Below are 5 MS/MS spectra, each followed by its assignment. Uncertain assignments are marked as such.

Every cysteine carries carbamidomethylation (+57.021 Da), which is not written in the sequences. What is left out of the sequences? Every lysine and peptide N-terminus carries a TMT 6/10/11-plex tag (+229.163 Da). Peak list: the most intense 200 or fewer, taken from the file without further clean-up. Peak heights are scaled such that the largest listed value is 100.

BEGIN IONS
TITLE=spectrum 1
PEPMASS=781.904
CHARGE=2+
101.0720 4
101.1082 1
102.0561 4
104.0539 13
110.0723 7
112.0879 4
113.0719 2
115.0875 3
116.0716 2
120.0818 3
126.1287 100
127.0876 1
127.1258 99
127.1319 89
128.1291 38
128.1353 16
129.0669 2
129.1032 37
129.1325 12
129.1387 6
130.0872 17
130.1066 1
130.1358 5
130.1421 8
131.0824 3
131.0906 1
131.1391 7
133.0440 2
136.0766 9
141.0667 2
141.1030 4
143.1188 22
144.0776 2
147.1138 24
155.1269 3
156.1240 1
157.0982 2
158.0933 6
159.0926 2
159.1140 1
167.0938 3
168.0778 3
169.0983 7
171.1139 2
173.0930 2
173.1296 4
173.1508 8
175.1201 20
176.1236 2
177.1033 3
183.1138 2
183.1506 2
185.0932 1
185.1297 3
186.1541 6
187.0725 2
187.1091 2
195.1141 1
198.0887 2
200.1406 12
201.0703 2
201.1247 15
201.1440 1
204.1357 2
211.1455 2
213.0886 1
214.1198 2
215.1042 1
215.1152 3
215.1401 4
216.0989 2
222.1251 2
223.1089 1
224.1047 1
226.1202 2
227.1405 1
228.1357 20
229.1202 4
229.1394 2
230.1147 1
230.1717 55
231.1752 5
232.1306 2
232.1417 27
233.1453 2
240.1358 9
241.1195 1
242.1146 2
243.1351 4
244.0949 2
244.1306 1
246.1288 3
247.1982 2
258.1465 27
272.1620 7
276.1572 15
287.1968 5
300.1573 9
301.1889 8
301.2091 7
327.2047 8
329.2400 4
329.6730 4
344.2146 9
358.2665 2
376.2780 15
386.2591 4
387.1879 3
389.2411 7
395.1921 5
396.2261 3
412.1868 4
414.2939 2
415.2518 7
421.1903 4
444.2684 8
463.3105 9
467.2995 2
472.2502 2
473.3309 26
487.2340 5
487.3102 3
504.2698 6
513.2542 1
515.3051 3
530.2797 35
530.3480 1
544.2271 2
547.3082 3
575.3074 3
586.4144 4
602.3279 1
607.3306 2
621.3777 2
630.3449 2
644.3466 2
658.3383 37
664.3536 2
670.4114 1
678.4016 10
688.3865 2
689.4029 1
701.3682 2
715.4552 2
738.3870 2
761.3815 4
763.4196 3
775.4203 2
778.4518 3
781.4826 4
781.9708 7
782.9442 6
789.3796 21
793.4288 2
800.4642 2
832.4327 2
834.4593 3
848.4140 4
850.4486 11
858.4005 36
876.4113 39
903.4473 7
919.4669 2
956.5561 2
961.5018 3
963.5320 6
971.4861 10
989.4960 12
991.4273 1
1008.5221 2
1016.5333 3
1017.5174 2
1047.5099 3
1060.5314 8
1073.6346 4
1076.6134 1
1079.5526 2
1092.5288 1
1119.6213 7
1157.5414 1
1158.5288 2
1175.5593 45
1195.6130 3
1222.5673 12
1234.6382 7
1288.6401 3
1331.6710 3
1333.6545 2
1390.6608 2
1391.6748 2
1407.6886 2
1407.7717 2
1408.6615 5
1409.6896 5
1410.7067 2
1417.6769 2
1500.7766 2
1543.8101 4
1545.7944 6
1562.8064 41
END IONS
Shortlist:
1) GVEEGAMLVTDGR: moderate, 75%
Labelled peaks: 126.1287 tag reporter, 127.1258 tag reporter, 127.1319 tag reporter, 230.1717 whole tag, 1562.8064 prec, 128.1291 tag reporter, 232.1417 y2, 175.1201 y1, 128.1353 tag reporter, 104.0539 imm M, 129.1325 tag reporter, 130.1421 tag reporter, 131.1391 tag reporter, 903.4473 b7, 129.1387 tag reporter, 158.0933 y1-NH3, 231.1752 whole tag+i, 287.1968 b1, 130.1358 tag reporter, 112.0879 imm R-NH3, 386.2591 b2, 102.0561 imm E, 515.3051 b3, 1016.5333 b8, 1331.6710 b11, 215.1152 y2-NH3, 487.3102 a3, 358.2665 a2, 919.4669 y9, 233.1453 y2+i, 701.3682 b5, 176.1236 y1+i, 644.3466 b4

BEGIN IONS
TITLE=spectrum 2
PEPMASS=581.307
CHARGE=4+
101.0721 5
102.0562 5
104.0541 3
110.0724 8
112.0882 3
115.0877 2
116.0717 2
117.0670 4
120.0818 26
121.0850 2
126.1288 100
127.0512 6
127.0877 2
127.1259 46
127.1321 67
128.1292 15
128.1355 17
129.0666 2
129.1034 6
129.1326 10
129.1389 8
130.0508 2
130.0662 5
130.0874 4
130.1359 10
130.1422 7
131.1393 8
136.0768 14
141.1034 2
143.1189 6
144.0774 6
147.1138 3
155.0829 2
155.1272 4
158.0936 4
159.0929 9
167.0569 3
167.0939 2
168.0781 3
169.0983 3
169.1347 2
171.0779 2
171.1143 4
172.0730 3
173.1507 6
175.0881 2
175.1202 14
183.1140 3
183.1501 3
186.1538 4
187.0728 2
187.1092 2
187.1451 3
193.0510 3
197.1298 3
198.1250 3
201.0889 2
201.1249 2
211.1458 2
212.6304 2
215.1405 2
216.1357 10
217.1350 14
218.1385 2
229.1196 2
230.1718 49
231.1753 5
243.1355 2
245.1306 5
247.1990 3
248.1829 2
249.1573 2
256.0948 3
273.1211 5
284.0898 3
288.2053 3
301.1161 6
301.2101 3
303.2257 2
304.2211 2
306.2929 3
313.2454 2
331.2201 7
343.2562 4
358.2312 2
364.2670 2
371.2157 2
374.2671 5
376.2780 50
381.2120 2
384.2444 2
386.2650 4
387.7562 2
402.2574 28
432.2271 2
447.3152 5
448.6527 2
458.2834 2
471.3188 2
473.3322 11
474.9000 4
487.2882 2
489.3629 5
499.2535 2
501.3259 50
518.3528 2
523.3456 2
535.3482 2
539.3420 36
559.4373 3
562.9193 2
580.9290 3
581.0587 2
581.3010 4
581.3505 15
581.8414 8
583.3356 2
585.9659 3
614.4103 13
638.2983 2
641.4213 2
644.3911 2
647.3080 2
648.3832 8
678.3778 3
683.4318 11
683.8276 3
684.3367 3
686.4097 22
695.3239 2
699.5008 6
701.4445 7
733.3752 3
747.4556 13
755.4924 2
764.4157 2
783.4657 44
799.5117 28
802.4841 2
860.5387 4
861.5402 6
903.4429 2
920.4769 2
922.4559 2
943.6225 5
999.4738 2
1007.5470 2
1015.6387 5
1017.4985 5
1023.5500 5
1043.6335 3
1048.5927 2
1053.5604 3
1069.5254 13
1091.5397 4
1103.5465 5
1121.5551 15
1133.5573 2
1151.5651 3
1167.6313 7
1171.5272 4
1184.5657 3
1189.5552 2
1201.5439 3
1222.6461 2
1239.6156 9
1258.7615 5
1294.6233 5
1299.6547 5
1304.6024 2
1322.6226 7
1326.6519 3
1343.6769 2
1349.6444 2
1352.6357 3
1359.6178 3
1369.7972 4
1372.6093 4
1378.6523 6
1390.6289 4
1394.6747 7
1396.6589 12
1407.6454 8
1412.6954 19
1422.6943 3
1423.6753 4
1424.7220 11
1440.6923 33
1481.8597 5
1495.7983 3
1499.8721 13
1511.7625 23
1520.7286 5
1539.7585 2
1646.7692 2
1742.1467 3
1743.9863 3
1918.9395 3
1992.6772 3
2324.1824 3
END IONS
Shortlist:
1) TAVISTINGDSNVPFYK and a calcium ion in place of two protons (+37.947 Da), position not fixed by the fragments: high, 90%
Labelled peaks: 126.1288 tag reporter, 127.1321 tag reporter, 376.2780 y1, 501.3259 b3, 230.1718 whole tag, 127.1259 tag reporter, 783.4657 y4, 539.3420 y2, 1440.6923 b12, 402.2574 b2, 120.0818 imm F, 1511.7625 a13, 686.4097 y3, 1412.6954 a12, 128.1355 tag reporter, 128.1292 tag reporter, 217.1350 int. PF-CO, 136.0768 imm Y, 614.4103 b4, 473.3322 a3, 683.4318 b5-H2O, 130.1359 tag reporter, 129.1326 tag reporter, 1239.6156 b10, 131.1393 tag reporter, 129.1389 tag reporter, 1407.6454 y10, 701.4445 b5, 130.1422 tag reporter, 331.2201 b1, 143.1189 int. AV-CO, 144.0774 int. NG-CO, 245.1306 int. PF, 231.1753 whole tag+i, 1520.7286 y11, 1390.6289 y10-NH3, 1423.6753 b12-NH3, 171.1143 int. AV, 197.1298 int. VP, 183.1140 int. IS-H2O, 1422.6943 b12-H2O, 1326.6519 b11, 172.0730 int. NG, 187.1451 int. TI-CO, 121.0850 imm F+i, 215.1405 int. TI, 638.2983 y9-H2O(2+), 647.3080 y9(2+), 169.1347 int. VP-CO, 1539.7585 b13, 201.1249 int. IS, 695.3239 y10-H2O(2+), 218.1385 int. PF-CO+i, 802.4841 b6, 384.2444 b2-H2O, 303.2257 a1

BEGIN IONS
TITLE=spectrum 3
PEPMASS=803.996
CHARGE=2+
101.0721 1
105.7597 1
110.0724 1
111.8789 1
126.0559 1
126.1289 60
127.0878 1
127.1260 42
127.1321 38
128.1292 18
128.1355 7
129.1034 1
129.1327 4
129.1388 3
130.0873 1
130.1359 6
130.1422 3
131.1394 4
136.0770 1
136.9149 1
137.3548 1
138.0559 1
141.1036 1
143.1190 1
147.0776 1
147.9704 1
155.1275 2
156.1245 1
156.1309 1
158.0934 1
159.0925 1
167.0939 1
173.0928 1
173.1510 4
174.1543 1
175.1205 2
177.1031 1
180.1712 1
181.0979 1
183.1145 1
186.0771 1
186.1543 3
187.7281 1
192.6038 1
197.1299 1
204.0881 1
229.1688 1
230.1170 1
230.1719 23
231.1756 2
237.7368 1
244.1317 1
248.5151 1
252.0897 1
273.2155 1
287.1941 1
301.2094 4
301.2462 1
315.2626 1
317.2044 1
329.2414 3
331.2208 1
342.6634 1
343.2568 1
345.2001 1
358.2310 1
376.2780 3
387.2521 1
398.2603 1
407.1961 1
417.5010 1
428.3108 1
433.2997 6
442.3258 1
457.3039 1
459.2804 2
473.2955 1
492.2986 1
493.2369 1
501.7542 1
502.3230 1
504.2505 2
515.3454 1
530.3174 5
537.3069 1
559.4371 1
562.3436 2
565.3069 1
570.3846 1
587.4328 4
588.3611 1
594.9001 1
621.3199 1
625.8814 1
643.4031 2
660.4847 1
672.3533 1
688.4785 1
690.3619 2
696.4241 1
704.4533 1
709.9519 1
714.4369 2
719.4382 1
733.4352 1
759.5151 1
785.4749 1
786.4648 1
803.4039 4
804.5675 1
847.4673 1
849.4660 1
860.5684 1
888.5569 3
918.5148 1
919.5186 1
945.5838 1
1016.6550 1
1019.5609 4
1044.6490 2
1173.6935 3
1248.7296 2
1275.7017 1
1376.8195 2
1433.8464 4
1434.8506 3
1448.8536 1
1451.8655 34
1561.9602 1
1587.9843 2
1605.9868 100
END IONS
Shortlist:
1) KTAEGVEGK picked at isotope +1: high, 90%
Labelled peaks: 1605.9868 prec, 126.1289 tag reporter, 127.1260 tag reporter, 127.1321 tag reporter, 230.1719 whole tag, 128.1292 tag reporter, 128.1355 tag reporter, 130.1359 tag reporter, 433.2997 y2, 1019.5609 y8, 587.4328 b1, 129.1327 tag reporter, 131.1394 tag reporter, 376.2780 y1, 129.1388 tag reporter, 1173.6935 b7, 130.1422 tag reporter, 888.5569 b4, 562.3436 y3, 643.4031 y4-H2O, 1044.6490 b6, 231.1756 whole tag+i, 945.5838 b5, 559.4371 a1, 919.5186 y7+i, 1016.6550 a6, 918.5148 y7, 860.5684 a4, 688.4785 b2, 473.2955 b5(2+), 660.4847 a2, 759.5151 b3

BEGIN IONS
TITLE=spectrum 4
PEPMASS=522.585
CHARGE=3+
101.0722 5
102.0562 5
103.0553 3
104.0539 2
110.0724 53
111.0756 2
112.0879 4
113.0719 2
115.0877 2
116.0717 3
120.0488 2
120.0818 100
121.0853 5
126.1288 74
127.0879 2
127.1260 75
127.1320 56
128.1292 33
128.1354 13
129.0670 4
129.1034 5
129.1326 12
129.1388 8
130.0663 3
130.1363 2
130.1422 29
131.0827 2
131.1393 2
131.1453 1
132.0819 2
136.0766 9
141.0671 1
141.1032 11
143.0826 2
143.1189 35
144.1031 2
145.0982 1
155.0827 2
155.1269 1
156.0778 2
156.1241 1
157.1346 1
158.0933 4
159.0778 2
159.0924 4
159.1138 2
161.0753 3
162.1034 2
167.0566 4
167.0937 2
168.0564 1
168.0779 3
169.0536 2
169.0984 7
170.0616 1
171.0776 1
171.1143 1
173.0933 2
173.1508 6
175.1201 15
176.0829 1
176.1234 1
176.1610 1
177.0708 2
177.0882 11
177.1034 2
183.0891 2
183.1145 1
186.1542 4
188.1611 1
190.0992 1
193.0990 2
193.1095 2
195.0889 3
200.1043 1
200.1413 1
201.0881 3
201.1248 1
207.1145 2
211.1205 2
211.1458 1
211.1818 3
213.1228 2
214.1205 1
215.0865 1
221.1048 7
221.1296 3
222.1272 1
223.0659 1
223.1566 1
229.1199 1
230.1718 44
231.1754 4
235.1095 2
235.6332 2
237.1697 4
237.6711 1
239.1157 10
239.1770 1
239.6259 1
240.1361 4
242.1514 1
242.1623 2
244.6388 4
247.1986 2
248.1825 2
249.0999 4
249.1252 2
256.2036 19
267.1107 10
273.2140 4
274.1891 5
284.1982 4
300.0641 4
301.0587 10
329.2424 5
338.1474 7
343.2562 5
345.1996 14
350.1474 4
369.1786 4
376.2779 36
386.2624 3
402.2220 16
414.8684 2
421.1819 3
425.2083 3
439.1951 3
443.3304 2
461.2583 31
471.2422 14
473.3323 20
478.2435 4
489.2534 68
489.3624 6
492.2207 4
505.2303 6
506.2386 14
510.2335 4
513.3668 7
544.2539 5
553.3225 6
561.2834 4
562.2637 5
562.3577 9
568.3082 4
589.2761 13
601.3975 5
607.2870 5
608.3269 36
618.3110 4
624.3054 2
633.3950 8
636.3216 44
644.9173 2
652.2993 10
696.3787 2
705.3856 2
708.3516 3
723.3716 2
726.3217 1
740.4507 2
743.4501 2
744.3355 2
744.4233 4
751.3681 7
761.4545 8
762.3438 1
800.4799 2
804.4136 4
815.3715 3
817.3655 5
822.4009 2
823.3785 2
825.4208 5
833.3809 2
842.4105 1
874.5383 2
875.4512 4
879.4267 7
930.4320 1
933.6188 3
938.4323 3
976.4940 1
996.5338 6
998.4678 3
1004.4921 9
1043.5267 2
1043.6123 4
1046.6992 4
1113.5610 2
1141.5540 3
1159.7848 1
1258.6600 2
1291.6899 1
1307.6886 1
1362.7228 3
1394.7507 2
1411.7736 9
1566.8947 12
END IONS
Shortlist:
1) DGSFPAAEHTFSA: very high, 99%
Labelled peaks: 120.0818 imm F, 127.1260 tag reporter, 126.1288 tag reporter, 489.2534 b3, 127.1320 tag reporter, 110.0724 imm H, 230.1718 whole tag, 636.3216 b4, 608.3269 a4, 128.1292 tag reporter, 461.2583 a3, 130.1422 tag reporter, 402.2220 b2, 471.2422 b3-H2O, 506.2386 int. PAAEH, 345.1996 b1, 128.1354 tag reporter, 129.1326 tag reporter, 177.0882 y2, 1004.4921 b8, 129.1388 tag reporter, 338.1474 int. AEH, 607.2870 int. PAAEHT, 102.0562 imm E, 121.0853 imm F+i, 562.2637 y5, 544.2539 y5-H2O, 231.1754 whole tag+i, 369.1786 int. PAAE, 804.4136 b6, 875.4512 b7, 618.3110 b4-H2O, 240.1361 int. PAA, 425.2083 y4, 439.1951 int. AEHT, 1141.5540 b9, 815.3715 y8-H2O, 833.3809 y8, 111.0756 imm H+i, 744.3355 y7-H2O, 159.0778 y2-H2O, 130.1363 tag reporter, 131.1393 tag reporter, 1113.5610 a9, 762.3438 y7, 930.4320 y9, 131.1453 tag reporter, 976.4940 a8

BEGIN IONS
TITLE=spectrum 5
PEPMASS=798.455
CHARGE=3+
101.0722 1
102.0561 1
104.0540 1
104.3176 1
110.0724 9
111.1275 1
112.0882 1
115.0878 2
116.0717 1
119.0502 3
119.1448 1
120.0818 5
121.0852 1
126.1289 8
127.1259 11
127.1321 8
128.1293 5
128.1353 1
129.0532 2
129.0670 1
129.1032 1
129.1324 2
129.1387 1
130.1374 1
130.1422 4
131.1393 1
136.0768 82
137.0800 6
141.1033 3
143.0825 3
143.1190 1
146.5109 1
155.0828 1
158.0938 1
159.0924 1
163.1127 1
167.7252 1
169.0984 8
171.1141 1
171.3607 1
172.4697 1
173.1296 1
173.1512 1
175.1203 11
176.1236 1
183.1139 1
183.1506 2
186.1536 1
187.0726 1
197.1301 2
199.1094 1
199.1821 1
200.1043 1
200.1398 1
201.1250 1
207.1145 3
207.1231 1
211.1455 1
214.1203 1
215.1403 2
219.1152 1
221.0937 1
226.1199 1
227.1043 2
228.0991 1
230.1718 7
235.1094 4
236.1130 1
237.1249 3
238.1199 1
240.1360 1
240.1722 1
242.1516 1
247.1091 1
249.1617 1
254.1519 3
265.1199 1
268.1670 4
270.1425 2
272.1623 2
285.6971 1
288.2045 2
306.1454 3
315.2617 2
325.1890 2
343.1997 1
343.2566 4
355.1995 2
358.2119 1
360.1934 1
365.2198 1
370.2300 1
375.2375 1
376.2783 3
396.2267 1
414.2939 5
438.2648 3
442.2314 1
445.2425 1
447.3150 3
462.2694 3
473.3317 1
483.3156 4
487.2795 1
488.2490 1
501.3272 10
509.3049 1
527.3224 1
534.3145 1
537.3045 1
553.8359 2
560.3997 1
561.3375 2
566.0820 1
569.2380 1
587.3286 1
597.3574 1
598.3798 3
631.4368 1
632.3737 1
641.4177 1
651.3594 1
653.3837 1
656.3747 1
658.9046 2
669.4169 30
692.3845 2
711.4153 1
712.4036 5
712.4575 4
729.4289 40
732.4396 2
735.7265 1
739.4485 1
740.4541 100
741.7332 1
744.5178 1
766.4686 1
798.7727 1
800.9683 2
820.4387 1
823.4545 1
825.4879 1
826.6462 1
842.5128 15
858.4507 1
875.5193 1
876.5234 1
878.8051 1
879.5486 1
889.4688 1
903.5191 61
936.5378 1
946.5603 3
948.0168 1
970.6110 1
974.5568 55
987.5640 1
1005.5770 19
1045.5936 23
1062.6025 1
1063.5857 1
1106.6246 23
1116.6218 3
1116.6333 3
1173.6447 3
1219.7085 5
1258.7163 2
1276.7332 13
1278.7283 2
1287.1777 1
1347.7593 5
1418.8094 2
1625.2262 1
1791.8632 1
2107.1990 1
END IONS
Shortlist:
1) LASPAAYAAAGLTYLPAVSSLR picked at isotope +1: very high, 99%
Labelled peaks: 740.4541 b6, 136.0768 imm Y, 903.5191 b7, 974.5568 b8, 729.4289 y7, 669.4169 b5, 1106.6246 y10, 1045.5936 b9, 1005.5770 y9, 842.5128 y8, 1276.7332 y12, 127.1259 tag reporter, 175.1203 y1, 501.3272 b3, 169.0984 int. PA, 126.1289 tag reporter, 127.1321 tag reporter, 230.1718 whole tag, 137.0800 imm Y+i, 712.4036 y7-NH3, 1219.7085 y11, 128.1293 tag reporter, 1347.7593 y13, 414.2939 b2, 343.2566 b1, 712.4575 a6, 483.3156 b3-H2O, 130.1422 tag reporter, 235.1094 int. AY, 268.1670 int. PAV, 462.2694 y4, 306.1454 int. AAY, 1116.6218 b10, 143.0825 int. AA, 237.1249 int. TY-CO, 598.3798 b4, 207.1145 int. AY-CO, 1173.6447 b11, 946.5603 a8, 254.1519 int. GLT-H2O, 141.1033 int. PA-CO, 272.1623 int. GLT, 115.0878 int. AA-CO, 129.1324 tag reporter, 355.1995 int. PAVS, 1258.7163 y12-H2O, 215.1403 int. LT, 1418.8094 y14, 183.1506 int. LP-CO, 288.2045 y2, 315.2617 a1, 197.1301 int. LT-H2O, 561.3375 y5, 171.1141 int. GL, 265.1199 int. TY, 158.0938 y1-NH3, 375.2375 y3, 128.1353 tag reporter, 143.1190 int. GL-CO, 200.1043 int. AAG, 201.1250 int. SL, 211.1455 int. LP, 112.0882 imm R-NH3, 641.4177 a5, 473.3317 a3, 442.2314 int. PAVSS, 632.3737 y6, 365.2198 y7(2+), 214.1203 int. AAA, 711.4153 y7-H2O, 825.4879 y8-NH3, 876.5234 a7+i, 101.0722 int. AG-CO, 875.5193 a7, 343.1997 int. AGLT, 358.2119 y3-NH3, 987.5640 y9-H2O, 236.1130 int. AY+i, 173.1296 int. SL-CO, 445.2425 y4-NH3, 240.1360 int. PAA, 247.1091 int. TY-H2O, 129.1387 tag reporter, 242.1516 int. AGL, 131.1393 tag reporter, 129.0670 int. AG, 176.1236 y1+i, 183.1139 int. SL-H2O, 130.1374 tag reporter

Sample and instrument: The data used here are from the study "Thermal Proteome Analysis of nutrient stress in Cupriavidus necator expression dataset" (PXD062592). Species sampled: Cupriavidus necator H16. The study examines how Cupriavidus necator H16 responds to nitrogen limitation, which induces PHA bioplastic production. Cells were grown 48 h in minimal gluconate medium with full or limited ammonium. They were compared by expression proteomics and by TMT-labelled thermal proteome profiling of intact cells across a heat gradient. Proteolytic enzyme: trypsin. Spectrometer: Q Exactive. Note that fragments of known charge are reported as if singly charged.